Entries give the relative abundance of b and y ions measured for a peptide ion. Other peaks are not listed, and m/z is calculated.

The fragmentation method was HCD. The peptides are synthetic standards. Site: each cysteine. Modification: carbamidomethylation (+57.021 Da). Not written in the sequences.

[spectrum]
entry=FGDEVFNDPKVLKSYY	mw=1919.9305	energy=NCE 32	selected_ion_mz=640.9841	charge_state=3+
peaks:
499.289/100% [y8^2]
205.097/81% [b2]
320.124/74% [b3]
687.359/69% [y11^2]
997.572/48% [y8]
887.438/44% [y15^2]
345.145/44% [y2]
736.893/38% [y12^2]
449.167/32% [b4]
560.271/30% [y4]
182.081/29% [y1]
673.356/24% [y5]
858.928/22% [y14^2]
772.424/20% [y6]
548.235/17% [b5]
613.824/17% [y10^2]
801.414/16% [y13^2]
432.177/10% [y3]
450.763/9% [y7^2]
1373.710/9% [y11]
1226.642/8% [y10]
900.519/7% [y7]
1112.599/6% [y9]
924.373/5% [b8]
556.803/4% [y9^2]
788.904/2% [b14^2]
695.304/2% [b6]

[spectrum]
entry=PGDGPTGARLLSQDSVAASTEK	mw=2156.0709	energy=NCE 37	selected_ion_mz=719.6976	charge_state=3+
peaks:
270.108/100% [b3]
464.235/80% [y4]
155.081/74% [b2]
606.309/74% [y6]
147.113/72% [y1]
683.341/60% [b14^2]
535.272/60% [y5]
377.203/58% [y3]
327.130/56% [b4]
1030.516/56% [y21^2]
944.492/54% [y19^2]
726.857/52% [b15^2]
276.155/48% [y2]
792.410/32% [y8]
915.981/25% [y18^2]
1002.006/24% [y20^2]
907.437/20% [y9]
705.378/20% [y7]
1122.527/20% [y11]
776.392/17% [b16^2]
816.931/16% [y16^2]
1035.558/16% [b11]
405.199/14% [b9^2]
461.741/13% [b10^2]
867.455/12% [y17^2]
518.283/12% [b11^2]
625.828/11% [b13^2]
811.910/11% [b17^2]
752.902/8% [y14^2]
809.390/7% [b9]
922.474/7% [b10]
561.799/7% [b12^2]
1365.676/6% [b14]
424.183/6% [b5]
1235.611/6% [y12]

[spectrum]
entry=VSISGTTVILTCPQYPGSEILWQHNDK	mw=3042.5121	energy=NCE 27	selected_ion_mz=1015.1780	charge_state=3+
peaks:
1150.062/100% [y19^2]
906.439/82% [y15^2]
1093.520/72% [y18^2]
1423.696/69% [y12]
1036.978/58% [y17^2]
986.455/48% [y16^2]
712.352/46% [y12^2]
1372.671/41% [y24^2]
1199.597/35% [y20^2]
1329.155/22% [y23^2]
827.379/21% [y6]
1250.120/20% [y21^2]
187.108/20% [b2]
940.464/18% [y7]
641.300/17% [y5]
1429.213/9% [y25^2]
513.242/9% [y4]
1300.644/8% [y22^2]
147.113/8% [y1]
793.884/7% [y13^2]
1472.729/7% [y26^2]
1811.871/7% [y15]
527.277/6% [y8^2]
387.224/4% [b4]
262.140/4% [y2]

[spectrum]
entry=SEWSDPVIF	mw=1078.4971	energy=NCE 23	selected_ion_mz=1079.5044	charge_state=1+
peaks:
914.425/100% [b8]
475.292/85% [y4]
801.341/55% [b7]
605.220/23% [b5]
590.318/11% [y5]
702.273/8% [b6]
279.170/6% [y2]

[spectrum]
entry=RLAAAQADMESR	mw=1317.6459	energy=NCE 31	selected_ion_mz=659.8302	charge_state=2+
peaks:
797.426/100% [b8]
522.234/83% [y4]
262.151/81% [y2]
1057.510/63% [b10]
1162.552/20% [y11]
175.119/19% [y1]
1049.468/14% [y10]
1144.542/10% [b11]
928.467/9% [b9]
907.394/7% [y8]
978.431/7% [y9]
611.362/7% [b6]
682.399/6% [b7]
399.217/4% [b8^2]
708.298/3% [y6]
836.357/3% [y7]
412.267/2% [b4]
483.304/2% [b5]
529.258/2% [b10^2]
341.703/2% [b7^2]

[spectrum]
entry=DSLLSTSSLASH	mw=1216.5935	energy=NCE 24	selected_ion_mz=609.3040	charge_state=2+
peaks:
789.374/100% [y8]
316.150/48% [b3]
902.458/39% [y9]
702.342/31% [y7]
429.234/24% [b4]
601.294/17% [y6]
156.077/12% [y1]
514.262/8% [y5]
203.066/7% [b2]
516.266/7% [b5]
314.146/7% [y3]
243.109/6% [y2]
508.275/5% [y10^2]
427.230/4% [y4]
1015.542/3% [y10]
451.733/2% [y9^2]
617.314/2% [b6]

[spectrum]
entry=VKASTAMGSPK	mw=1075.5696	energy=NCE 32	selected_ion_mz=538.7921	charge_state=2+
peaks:
849.413/100% [y9]
244.166/51% [y2]
489.258/31% [y10^2]
778.376/22% [y8]
228.171/15% [b2]
147.113/11% [y1]
590.297/7% [y6]
299.208/5% [b3]
691.344/4% [y7]
388.219/4% [y4]
417.213/4% [b9^2]

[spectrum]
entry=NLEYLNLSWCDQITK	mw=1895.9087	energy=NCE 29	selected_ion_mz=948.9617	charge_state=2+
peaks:
1037.472/100% [y8]
228.134/77% [b2]
1264.599/66% [y10]
357.177/65% [b3]
950.440/39% [y7]
520.240/37% [b4]
1377.683/34% [y11]
1150.556/32% [y9]
764.361/27% [y6]
1540.746/25% [y12]
860.451/19% [b7]
633.324/18% [b5]
248.160/17% [y2]
489.303/12% [y4]
604.330/11% [y5]
747.367/10% [b6]
361.245/8% [y3]
1669.789/7% [y13]
147.113/7% [y1]
947.483/4% [b8]
835.398/3% [y13^2]
770.877/2% [y12^2]
1133.563/2% [b9]
632.803/1% [y10^2]
689.345/1% [y11^2]

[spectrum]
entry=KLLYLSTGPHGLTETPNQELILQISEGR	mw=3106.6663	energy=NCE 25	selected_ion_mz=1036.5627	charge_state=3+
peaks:
802.442/100% [y7]
689.358/55% [y6]
915.526/53% [y8]
448.215/53% [y4]
1496.807/52% [y13]
748.907/51% [y13^2]
806.441/51% [b15^2]
1028.610/43% [y9]
561.299/41% [y5]
1040.539/32% [b19^2]
1157.652/28% [y10]
755.917/27% [b14^2]
1097.081/26% [b20^2]
631.418/26% [b5]
1153.623/19% [b21^2]
232.140/19% [y2]
355.270/19% [b3]
640.872/17% [b12^2]
1611.874/16% [b15]
799.431/16% [y14^2]
691.396/15% [b13^2]
518.334/15% [b4]
1145.095/15% [y21^2]
1239.135/14% [y23^2]
1285.711/13% [y11]
584.330/12% [b11^2]
1597.854/11% [y14]
242.186/11% [b2]
976.018/11% [b18^2]
911.989/10% [b17^2]
1110.631/10% [b10]
361.183/9% [y3]
1433.751/9% [y26^2]
1295.677/8% [y24^2]
175.119/7% [y1]
1510.826/7% [b14]
1210.165/7% [b22^2]
819.497/7% [b7]
555.819/6% [b10^2]
1399.754/6% [y12]
1280.736/6% [b12]
1195.619/4% [y22^2]
1726.897/4% [y15]
718.450/4% [b6]
1274.194/4% [b23^2]
1068.058/4% [y19^2]
1116.585/3% [y20^2]
876.519/3% [b8]
854.967/3% [b16^2]
1827.945/3% [y16]
1381.784/3% [b13]
1167.652/3% [b11]
914.476/3% [y16^2]
1330.737/2% [b24^2]

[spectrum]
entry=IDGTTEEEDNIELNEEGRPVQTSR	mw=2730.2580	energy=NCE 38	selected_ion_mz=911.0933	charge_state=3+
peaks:
871.445/100% [y15^2]
687.378/63% [y6]
993.480/52% [y17^2]
1058.001/46% [y18^2]
693.360/44% [y12^2]
757.882/39% [y13^2]
1173.046/37% [y20^2]
229.118/37% [b2]
928.958/36% [y16^2]
175.119/29% [y1]
1122.522/28% [y19^2]
814.424/22% [y14^2]
450.754/22% [y8^2]
515.275/21% [y9^2]
286.140/20% [b3]
636.818/15% [y11^2]
491.257/13% [y4]
1252.081/13% [y22^2]
262.151/12% [y2]
1309.594/12% [y23^2]
900.501/11% [y8]
363.199/10% [y3]
1029.544/6% [y9]
579.797/4% [y10^2]
387.187/4% [b4]
422.243/4% [y7^2]

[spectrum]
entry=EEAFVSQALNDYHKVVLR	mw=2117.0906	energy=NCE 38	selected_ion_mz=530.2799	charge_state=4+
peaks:
614.435/100% [y5]
572.317/98% [y9^2]
486.340/87% [y4]
751.494/77% [y6]
664.378/73% [y11^2]
628.859/62% [y10^2]
175.119/54% [y1]
387.271/47% [y3]
330.130/47% [b3]
376.250/45% [y6^2]
457.782/41% [y7^2]
914.557/38% [y7]
1143.627/30% [y9]
771.923/27% [y13^2]
477.198/26% [b4]
515.296/25% [y8^2]
1029.584/24% [y8]
259.092/23% [b2]
288.203/21% [y2]
576.266/19% [b5]
1256.711/7% [y10]
1327.748/4% [y11]
728.407/3% [y12^2]
821.457/3% [y14^2]

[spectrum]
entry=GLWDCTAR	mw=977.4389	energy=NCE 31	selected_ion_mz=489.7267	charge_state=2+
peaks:
622.261/100% [y5]
808.341/94% [y6]
507.234/60% [y4]
171.113/22% [b2]
175.119/16% [y1]
347.204/10% [y3]
404.674/9% [y6^2]
246.156/6% [y2]
472.219/3% [b4]
357.192/2% [b3]
632.250/1% [b5]
461.216/1% [y7^2]

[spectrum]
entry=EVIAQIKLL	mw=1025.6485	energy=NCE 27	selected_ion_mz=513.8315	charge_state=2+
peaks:
685.461/100% [y6]
798.545/76% [y7]
229.118/70% [b2]
614.424/47% [y5]
373.281/45% [y3]
486.365/40% [y4]
399.776/29% [y7^2]
245.186/26% [y2]
132.102/23% [y1]
342.202/17% [b3]
895.561/13% [b8]
654.382/12% [b6]
541.298/10% [b5]
343.234/9% [y6^2]
413.239/6% [b4]
782.477/5% [b7]
307.715/4% [y5^2]
448.284/2% [b8^2]
897.613/1% [y8]
449.310/1% [y8^2]